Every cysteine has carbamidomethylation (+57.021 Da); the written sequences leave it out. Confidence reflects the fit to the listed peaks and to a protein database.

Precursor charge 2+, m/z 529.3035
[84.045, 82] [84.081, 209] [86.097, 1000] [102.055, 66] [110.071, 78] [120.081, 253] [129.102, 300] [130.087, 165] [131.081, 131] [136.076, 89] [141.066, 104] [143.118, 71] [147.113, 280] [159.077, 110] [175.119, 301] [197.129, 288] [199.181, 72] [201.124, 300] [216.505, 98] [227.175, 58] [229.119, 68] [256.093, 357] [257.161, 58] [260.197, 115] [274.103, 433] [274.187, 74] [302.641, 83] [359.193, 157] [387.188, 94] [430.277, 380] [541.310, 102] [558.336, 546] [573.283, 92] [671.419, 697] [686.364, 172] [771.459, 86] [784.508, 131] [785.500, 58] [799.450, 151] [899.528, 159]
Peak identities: immonium L/I (86.097); y6 (671.419); y5 (558.336); b3 (274.103); y4 (430.277); b3-H2O (256.093); y1 (175.119); int. DI-CO (201.124); y8 (899.528); a4 (359.193); a2 (131.081); y7 (784.508); b2 (159.077); b2-H2O (141.066); y5-NH3 (541.310); b4 (387.188); immonium Q-NH3 (84.045); y2 (274.187); int. IL-CO (199.181); int. DI (229.119); int. IL (227.175); y2-NH3 (257.161)
Proposed sequence: ASDILQGVVR (very strong, 99%)
Monoisotopic mass: 1056.5928 Da; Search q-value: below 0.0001; From protein: protein disulfide-isomerase (EmuJ_001002700, A0A068YG56); Residues: 65-74; Taxon: Echinococcus multilocularis; Observed mass: 1056.592 Da

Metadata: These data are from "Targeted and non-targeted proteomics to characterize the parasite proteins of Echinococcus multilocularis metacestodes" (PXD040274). Species of origin: Echinococcus multilocularis. Proteins were proteolysed with trypsin. Dissociation method: HCD.